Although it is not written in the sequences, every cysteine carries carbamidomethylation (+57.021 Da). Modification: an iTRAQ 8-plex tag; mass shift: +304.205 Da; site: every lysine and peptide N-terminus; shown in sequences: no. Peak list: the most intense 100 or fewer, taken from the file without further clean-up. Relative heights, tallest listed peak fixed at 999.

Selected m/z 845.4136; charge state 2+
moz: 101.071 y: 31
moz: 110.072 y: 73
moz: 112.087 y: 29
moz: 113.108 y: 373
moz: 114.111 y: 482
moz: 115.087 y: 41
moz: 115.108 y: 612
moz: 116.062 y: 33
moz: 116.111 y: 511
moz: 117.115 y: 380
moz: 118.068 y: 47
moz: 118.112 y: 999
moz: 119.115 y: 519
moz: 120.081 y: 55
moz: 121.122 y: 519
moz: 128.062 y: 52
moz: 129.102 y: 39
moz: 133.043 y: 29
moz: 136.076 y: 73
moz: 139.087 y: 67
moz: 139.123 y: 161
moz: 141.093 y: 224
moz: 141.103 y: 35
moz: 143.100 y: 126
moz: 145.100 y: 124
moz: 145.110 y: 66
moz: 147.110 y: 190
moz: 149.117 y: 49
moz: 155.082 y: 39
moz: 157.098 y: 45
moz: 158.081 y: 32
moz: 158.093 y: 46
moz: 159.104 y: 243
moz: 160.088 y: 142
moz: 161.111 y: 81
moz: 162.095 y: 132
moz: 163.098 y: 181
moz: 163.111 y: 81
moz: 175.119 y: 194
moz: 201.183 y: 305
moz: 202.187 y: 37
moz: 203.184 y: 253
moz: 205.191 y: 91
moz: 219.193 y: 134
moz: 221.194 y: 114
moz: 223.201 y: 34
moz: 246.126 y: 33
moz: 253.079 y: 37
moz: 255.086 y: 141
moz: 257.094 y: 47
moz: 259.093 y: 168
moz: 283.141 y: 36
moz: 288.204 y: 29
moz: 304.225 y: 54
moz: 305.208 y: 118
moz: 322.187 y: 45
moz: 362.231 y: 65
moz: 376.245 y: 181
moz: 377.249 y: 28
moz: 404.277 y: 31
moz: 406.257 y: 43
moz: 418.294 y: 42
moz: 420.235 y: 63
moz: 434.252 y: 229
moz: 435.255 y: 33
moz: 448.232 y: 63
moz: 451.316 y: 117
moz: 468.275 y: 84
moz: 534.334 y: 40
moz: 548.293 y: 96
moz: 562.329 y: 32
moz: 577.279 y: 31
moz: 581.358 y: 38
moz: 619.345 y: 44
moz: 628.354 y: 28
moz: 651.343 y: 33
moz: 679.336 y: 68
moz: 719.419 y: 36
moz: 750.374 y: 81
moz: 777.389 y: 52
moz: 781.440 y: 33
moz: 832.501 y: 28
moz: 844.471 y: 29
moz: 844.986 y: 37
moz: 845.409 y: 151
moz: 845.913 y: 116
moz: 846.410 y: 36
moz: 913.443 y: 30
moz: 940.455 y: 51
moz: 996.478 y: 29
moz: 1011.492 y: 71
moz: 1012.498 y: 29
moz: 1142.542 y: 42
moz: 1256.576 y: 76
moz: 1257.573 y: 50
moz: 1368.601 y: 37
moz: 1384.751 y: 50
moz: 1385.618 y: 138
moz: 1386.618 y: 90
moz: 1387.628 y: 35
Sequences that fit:
1. ENMAYTVECLR | secure
Calculated mass: 1688.8169 Da
Precursor error: -2.5 ppm
Bonds covered: 9 of 10
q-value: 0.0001
Source protein: Cytochrome b-c1 complex subunit 2, mitochondrial (UQCRC2, P22695)
Location: 117-127
Ions assigned:
- reporter, 118.112
- reporter, 115.108
- reporter, 119.115
- reporter, 121.122
- reporter, 116.111
- reporter, 114.111
- reporter, 117.115
- reporter, 113.108
- b1, 434.252
- y1, 175.119
- precursor^2, 845.409
- b9-NH3, 1385.618
- precursor^2 isotope, 845.913
- b2, 548.293
- b9-NH3 isotope, 1386.618
- b4, 750.374
- y10, 1256.576
- immonium Y, 136.076
- y8, 1011.492
- b3, 679.336
- y3, 448.232
- y6, 777.389
- y7, 940.455
- y10 isotope, 1257.573
- y1-NH3, 158.093
- a1, 406.257
- y9, 1142.542
- precursor^2 2nd isotope, 846.410
- b9-NH3 2nd isotope, 1387.628
- b1 isotope, 435.255
- a3, 651.343
- y4, 577.279
- b5, 913.443
- y2, 288.204
- immonium R-NH3, 112.087
- immonium C(cam), 133.043
- y8 isotope, 1012.498
- b6-H2O, 996.478

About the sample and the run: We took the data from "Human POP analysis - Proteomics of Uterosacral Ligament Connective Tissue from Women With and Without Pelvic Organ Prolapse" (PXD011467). Sample source (organism): Homo sapiens. Experimental condition: material: uterosacral ligament connective tissue. The proteins underwent trypsin digestion. The instrument was Q Exactive.